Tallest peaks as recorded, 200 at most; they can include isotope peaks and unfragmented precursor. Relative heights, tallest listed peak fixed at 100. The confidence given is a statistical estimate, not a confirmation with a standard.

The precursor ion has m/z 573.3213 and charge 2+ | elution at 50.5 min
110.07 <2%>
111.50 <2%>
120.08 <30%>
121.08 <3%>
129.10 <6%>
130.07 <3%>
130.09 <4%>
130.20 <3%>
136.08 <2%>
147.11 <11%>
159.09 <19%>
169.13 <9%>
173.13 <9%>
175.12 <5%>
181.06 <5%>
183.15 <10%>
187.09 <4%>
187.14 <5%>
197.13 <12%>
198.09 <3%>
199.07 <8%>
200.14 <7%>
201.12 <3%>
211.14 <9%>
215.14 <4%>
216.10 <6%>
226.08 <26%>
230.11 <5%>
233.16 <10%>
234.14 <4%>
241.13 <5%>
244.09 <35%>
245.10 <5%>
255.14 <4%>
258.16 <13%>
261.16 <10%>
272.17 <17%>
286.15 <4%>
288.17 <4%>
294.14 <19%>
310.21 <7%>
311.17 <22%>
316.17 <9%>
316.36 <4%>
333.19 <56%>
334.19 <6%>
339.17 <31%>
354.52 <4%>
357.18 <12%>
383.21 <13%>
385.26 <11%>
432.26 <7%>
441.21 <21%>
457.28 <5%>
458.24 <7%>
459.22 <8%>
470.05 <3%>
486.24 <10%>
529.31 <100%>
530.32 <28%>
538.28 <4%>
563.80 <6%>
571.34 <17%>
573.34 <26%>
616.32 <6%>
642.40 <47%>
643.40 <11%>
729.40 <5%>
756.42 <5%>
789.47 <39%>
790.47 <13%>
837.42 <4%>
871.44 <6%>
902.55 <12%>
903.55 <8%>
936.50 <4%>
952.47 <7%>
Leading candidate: ENLFLPVWK (very strong)
Modified residues: none | Chemical formula: C57H84N12O13 | Explained intensity: 69% | Organism: Saccharomyces cerevisiae | Measured neutral mass: 1144.628 Da
Peak annotations: 147.11 = y1 | 333.19 = y2 | 432.26 = y3 | 529.31 = y4 | 642.40 = y5 | 789.47 = y6 | 902.55 = y7 | 244.09 = b2 | 357.18 = b3 | 129.10 = y1-H2O | 130.09 = y1-NH3 | 316.17 = y2-NH3 | 226.08 = b2-H2O | 339.17 = b3-H2O | 486.24 = b4-H2O | 216.10 = a2 | 169.13 = internal PV-CO | 183.15 = internal LP-CO | 197.13 = internal PV | 211.14 = internal LP | 233.16 = internal LF-CO | 258.16 = internal VW-CO | 261.16 = internal LF | 286.15 = internal VW | 310.21 = internal LPV | 383.21 = internal PVW | 457.28 = internal FLPV | 120.08 = immonium F | 159.09 = immonium W | 121.08 = immonium F M+1 | 245.10 = b2 M+1 | 334.19 = y2 M+1 | 530.32 = y4 M+1 | 643.40 = y5 M+1 | 790.47 = y6 M+1 | 903.55 = y7 M+1

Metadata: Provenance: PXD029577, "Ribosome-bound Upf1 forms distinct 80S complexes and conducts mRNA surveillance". The sample was taken from Saccharomyces cerevisiae. Experimental condition: method: Orbitrap Fusion Lumos, C-terminal FLAG tag dataset. The peptides result from digestion with trypsin.